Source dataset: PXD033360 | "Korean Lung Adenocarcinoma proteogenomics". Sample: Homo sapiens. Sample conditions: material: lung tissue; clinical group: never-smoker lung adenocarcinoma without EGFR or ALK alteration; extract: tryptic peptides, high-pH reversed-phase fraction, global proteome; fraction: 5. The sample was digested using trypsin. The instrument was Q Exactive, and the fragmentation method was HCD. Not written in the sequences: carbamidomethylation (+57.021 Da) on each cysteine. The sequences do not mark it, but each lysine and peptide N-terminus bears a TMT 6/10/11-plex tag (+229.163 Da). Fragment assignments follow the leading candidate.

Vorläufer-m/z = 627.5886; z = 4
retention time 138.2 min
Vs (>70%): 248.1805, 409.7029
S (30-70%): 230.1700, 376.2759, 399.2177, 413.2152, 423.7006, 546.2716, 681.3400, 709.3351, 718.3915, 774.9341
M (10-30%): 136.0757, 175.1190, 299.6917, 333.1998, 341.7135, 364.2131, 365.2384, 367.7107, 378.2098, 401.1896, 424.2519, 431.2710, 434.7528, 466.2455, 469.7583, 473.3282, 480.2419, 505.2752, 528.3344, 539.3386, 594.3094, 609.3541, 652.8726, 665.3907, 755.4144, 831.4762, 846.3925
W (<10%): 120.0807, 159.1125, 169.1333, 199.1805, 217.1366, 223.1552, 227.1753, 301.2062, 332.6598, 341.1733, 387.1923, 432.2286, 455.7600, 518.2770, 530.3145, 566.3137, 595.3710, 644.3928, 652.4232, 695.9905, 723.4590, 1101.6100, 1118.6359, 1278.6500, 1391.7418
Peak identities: {"709.3351": "b4", "230.1700": "whole tag", "423.7006": "b5 2+", "718.3915": "y10 2+", "774.9341": "y11 2+", "681.3400": "a4", "376.2759": "y1", "546.2716": "b3", "136.0757": "immonium Y", "652.8726": "y9 2+", "480.2419": "b6 2+", "831.4762": "y12 2+", "431.2710": "y5 2+", "609.3541": "y8 2+", "846.3925": "b5", "644.3928": "y3-NH3", "1101.6100": "y7-NH3", "518.2770": "a3", "432.2286": "b2", "1118.6359": "y7"}
Top candidate: DSNYHLLMSVQESLERK
Chance of being right: 99%
Mods: only the fixed ones
Formula: C103[13C]8H181N27[15N]2O34S
Theoretical neutral mass: 2506.3256 Da
Mass error: -0.1 ppm
Explained intensity: 42%
Cleavages seen: 11 of 16
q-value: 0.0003
Protein's organism: Homo sapiens
Neutral mass: 2506.325 Da
Residues the ladder does not order: D1-S2, Q11-E12, S13-R16